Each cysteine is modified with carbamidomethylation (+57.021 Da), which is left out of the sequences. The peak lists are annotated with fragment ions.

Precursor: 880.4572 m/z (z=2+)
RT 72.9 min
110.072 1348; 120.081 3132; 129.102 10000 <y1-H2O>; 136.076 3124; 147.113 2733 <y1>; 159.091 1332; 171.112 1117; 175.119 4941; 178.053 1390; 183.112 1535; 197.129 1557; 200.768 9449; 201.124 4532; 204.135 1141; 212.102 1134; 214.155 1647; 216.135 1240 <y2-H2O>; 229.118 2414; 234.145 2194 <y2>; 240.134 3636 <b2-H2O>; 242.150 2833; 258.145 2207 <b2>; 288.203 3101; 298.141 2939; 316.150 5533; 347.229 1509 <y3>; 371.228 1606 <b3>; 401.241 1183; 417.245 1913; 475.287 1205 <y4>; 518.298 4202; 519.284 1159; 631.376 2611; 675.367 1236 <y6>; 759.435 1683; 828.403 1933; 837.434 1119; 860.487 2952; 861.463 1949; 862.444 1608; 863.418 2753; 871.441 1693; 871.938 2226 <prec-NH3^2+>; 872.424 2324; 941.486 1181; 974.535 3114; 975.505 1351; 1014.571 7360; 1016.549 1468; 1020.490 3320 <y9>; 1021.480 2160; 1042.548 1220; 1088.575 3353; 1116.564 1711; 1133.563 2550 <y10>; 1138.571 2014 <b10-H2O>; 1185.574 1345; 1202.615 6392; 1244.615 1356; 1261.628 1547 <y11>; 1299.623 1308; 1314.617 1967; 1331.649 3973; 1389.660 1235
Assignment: EKLQQLSEEAEQLSK (firm, 99%)
PTMs: none | Monoisotopic mass: 1758.9000 Da | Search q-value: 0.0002 | Protein: VPS37 C-terminal domain-containing protein (GEV33_011427, A0A8J6HBB2) | Taxon: Tenebrio molitor | Neutral mass: 1758.900 Da

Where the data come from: The sample material stems from Tenebrio molitor. The sample: material: ovary; time: 1 days post-eclosion. Digestion was done with trypsin. How were the spectra acquired? On Q Exactive HF, using HCD.